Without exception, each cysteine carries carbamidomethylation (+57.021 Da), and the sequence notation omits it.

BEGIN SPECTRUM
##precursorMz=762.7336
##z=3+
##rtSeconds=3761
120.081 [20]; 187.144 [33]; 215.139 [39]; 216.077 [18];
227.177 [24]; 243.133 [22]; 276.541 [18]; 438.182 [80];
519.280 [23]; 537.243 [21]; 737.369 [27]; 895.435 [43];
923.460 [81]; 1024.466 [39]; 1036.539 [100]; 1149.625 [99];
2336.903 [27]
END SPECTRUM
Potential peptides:
  TLLGSHGQELLIEGTSLVCMK [90%]
Mods: only the fixed ones
Molecular formula: C98H168N26O32S2
Calculated monoisotopic mass: 2285.1759 Da
Precursor error: +1.3 ppm
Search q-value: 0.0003
Protein match: Lipopolysaccharide-responsive and beige-like anchor protein (LRBA, P50851)
Residues: 1825-1845
Species: Homo sapiens
Observed mass: 2285.179 Da
Residues whose order the peaks leave open: T1-L2, L3-E9, G14-T15, S16-L17, C19-K21
Labelled peaks:
187.144	a2
215.139	b2
243.133	internal EL
438.182	y3
537.243	y4
737.369	y6
895.435	y8
923.460	b9
1024.466	y9
1036.539	b10
1149.625	b11

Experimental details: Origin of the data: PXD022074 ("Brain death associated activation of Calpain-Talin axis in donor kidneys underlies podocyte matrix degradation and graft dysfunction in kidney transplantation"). This sample is of Homo sapiens origin. Conditions of this sample: run type: fraction series; material: kidney cortex biopsy, pooled; fraction: gel slice 03. The sample was digested using trypsin. Recorded on Q Exactive HF.